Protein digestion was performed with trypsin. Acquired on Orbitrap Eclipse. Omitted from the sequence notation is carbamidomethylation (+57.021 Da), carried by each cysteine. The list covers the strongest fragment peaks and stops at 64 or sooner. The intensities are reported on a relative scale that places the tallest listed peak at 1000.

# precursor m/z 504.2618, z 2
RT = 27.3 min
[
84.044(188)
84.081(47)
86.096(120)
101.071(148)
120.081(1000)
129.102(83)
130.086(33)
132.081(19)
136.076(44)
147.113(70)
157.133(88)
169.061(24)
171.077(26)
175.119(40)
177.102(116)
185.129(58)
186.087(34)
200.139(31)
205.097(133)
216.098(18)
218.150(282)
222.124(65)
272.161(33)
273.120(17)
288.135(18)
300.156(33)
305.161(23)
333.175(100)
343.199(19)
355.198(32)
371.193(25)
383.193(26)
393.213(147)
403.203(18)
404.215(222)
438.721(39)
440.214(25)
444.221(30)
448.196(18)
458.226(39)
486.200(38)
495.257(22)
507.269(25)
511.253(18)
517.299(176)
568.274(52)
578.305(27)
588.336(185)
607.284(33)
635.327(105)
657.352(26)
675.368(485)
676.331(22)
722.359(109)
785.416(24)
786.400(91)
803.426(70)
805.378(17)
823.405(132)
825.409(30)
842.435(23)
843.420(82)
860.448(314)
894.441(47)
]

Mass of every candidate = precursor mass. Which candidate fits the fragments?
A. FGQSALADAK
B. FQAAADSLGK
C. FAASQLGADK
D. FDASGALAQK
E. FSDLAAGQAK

Best fit: A
Totals of matched b and y ions: 10 for A, 2 for B, 3 for C, 2 for D and 3 for E.

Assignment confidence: 99%
Interpreted peaks: 84.04 -> Q-NH3 immonium, 84.08 -> K-NH3 immonium, 86.10 -> L/I immonium, 101.07 -> Q immonium, 120.08 -> F immonium, 129.10 -> y1-H2O, 130.09 -> y1-NH3, 147.11 -> y1, 177.10 -> a2, 186.09 -> internal-GQ, 200.14 -> y2-H2O, 205.10 -> b2, 216.10 -> internal-QS, 218.15 -> y2, 272.16 -> internal-SAL, 273.12 -> internal-GQS, 300.16 -> internal-LAD, 305.16 -> a3, 333.18 -> y3, 343.20 -> internal-SALA, 371.19 -> internal-ALAD, 393.21 -> y8-H2O^2, 404.22 -> y4, 495.26 -> parent-H2O^2, 517.30 -> y5, 588.34 -> y6, 657.35 -> y7-H2O, 675.37 -> y7, 785.42 -> y8-H2O, 786.40 -> y8-NH3, 803.43 -> y8, 842.44 -> y9-H2O, 843.42 -> y9-NH3, 860.45 -> y9
Apparently also in the isolation window: LATSGANFAR [z=2] - 175.12 -> y1, 185.13 -> b2, 507.27 -> y4, 578.31 -> y5, 635.33 -> y6, 722.36 -> y7, 823.41 -> y8, 894.44 -> y9